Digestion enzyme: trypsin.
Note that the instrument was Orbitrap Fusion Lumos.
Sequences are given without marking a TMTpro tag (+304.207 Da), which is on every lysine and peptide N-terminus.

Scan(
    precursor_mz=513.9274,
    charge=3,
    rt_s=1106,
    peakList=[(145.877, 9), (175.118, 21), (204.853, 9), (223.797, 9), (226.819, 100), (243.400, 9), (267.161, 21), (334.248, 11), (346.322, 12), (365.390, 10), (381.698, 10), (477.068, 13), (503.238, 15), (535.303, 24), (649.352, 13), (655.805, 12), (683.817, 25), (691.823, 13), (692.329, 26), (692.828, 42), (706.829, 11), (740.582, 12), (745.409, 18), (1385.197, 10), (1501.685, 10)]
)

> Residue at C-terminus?
R, arginine.

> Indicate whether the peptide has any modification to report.
No reportable modification.

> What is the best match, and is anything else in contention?
1) TENENDTTRR: 0.99

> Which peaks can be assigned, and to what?
m/z 175.118: y1
m/z 267.161: y4++
m/z 381.698: y6++
m/z 503.238: y8++
m/z 535.303: b2
m/z 649.352: b3

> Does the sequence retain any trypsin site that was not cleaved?
The enzyme failed to cut after R9, giving a count of 1.

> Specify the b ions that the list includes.
b2 and b3.